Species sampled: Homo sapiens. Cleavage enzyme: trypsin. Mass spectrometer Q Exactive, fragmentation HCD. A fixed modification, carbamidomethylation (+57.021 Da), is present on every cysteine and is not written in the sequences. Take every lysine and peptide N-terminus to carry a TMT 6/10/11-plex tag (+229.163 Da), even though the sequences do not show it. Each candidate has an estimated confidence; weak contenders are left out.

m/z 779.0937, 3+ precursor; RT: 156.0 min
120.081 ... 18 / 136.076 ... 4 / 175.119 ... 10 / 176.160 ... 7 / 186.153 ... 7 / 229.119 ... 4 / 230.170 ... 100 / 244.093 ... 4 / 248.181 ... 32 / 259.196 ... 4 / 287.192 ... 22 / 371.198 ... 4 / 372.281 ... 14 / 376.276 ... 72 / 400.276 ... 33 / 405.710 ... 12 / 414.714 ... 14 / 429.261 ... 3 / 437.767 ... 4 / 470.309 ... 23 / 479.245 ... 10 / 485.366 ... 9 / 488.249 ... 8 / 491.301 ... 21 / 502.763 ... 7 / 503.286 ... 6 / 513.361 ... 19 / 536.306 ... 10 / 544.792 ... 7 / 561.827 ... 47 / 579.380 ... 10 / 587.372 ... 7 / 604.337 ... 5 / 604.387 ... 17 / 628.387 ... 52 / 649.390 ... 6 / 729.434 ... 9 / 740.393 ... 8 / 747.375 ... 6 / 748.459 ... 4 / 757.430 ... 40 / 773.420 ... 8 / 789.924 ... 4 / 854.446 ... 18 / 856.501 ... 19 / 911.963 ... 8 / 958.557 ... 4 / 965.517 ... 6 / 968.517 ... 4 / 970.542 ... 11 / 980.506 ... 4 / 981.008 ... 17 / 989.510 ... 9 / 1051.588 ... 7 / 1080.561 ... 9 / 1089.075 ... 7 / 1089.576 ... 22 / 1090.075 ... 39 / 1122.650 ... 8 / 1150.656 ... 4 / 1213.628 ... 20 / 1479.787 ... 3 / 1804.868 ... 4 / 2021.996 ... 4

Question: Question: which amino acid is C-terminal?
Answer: Lysine (K).

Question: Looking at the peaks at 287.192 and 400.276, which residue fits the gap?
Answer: gap=113.084; residue=leucine or isoleucine (L/I); residue mass=113.084

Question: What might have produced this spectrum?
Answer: {"GLIDEVNQDFTNRIN(deam)K": "near certain"}

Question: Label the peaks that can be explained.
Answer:
y1 376.276
y2 491.301
y3 604.387
y5²⁺ 437.767
y7 1122.650
y7²⁺ 561.827
y10 1479.787
y10²⁺ 740.393
y11²⁺ 789.924
y12²⁺ 854.446
y13²⁺ 911.963
b1 287.192
b2 400.276
b3 513.361
b4 628.387
b5 757.430
b6 856.501
b7 970.542
b9 1213.628
b15²⁺ 980.506
y5-NH3²⁺ 429.261
y6-NH3 958.557
a1 259.196
a2 372.281
a3 485.366
a5 729.434
prec-NH3³⁺ 773.420
int. ID 229.119
int. QD 244.093
Imm-F 120.081
intact tag 230.170

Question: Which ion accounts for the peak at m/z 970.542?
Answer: The identity of the m/z 970.542 peak is b7: the first 7 residues (GLIDEVN), charge 1+.